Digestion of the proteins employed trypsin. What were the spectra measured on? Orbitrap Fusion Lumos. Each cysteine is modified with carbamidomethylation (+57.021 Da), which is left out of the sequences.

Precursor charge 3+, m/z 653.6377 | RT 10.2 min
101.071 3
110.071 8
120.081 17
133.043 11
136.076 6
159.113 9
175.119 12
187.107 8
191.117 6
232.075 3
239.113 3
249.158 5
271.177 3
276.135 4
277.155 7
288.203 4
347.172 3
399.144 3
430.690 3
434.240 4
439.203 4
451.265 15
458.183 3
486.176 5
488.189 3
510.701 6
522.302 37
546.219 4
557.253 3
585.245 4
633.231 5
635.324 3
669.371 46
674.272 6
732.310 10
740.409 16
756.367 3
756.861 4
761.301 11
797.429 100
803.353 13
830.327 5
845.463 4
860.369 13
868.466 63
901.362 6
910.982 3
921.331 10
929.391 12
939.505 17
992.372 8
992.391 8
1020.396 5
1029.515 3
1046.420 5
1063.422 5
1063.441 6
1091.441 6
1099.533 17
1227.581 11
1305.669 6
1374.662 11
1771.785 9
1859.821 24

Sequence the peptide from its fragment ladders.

For precursor m/z 653.6377 and charge 3+: neutral mass 1957.891 Da.

The y ladder begins at 19.018 (water plus a proton) and is read from the C-terminus:
y1 175.119: +156.101 = R
y2 288.203: +113.084 = L/I
y3 451.265: +163.062 = Y
y4 522.302: +71.037 = A
y5 669.371: +147.069 = F
y6 740.409: +71.038 = A
y7 797.429: +57.020 = G
y8 868.466: +71.037 = A
y9 939.505: +71.039 = A
y10 1099.533: +160.028 = C(+57.02)
y11 1227.581: +128.048 = Q
y12 1374.662: +147.081 = F
y 1859.821: +485.159 = a gap that this step does not resolve
The gap from the last y ion to the whole peptide (MH+) is 99.08, which corresponds to V

b-ion series, N-terminus onward, starting at 1.007 (a proton):
b2 187.107: +186.100 = possibly S + V (order not shown)
b 585.245: +398.138 = a gap that this step does not resolve
b 732.310: +147.065 = F
b 860.369: +128.059 = Q
b 1020.396: +160.027 = C(+57.02)
b 1091.441: +71.045 = A

b 187.107 plus y 1859.821 differs from the neutral mass plus two protons by 87.02 = S

Reading, N- to C-terminus: VS(398.138 Da)FQCAAGAFAYLR (unresolved stretches are given as masses). Leu and Ile weigh the same, so both are written L.

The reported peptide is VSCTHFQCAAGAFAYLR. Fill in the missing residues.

C(+57.02)TH weighs 398.137, for the gap of 398.138.
Peptide mass: 1957.893 Da (calculated).

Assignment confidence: 99%
What each peak is: 101.071 immonium Q; 110.071 immonium H; 120.081 immonium F; 133.043 immonium C(cam); 136.076 immonium Y; 159.113 a2; 175.119 y1; 187.107 b2; 232.075 int. CA; 239.113 int. TH; 249.158 int. YL-CO; 271.177 y2-NH3; 276.135 int. FQ; 277.155 int. YL; 288.203 y2; 347.172 int. AGAF; 399.144 int. CTH; 430.690 b7(2+); 434.240 y3-NH3; 451.265 y3; 486.176 int. SCTH; 510.701 b8(2+); 522.302 y4; 546.219 b9(2+); 585.245 b5; 669.371 y5; 732.310 b6; 740.409 y6; 756.367 y13(2+); 797.429 y7; 860.369 b7; 868.466 y8; 939.505 y9; 1020.396 b8; 1063.441 a9; 1091.441 b9; 1099.533 y10; 1227.581 y11; 1374.662 y12; 1859.821 y16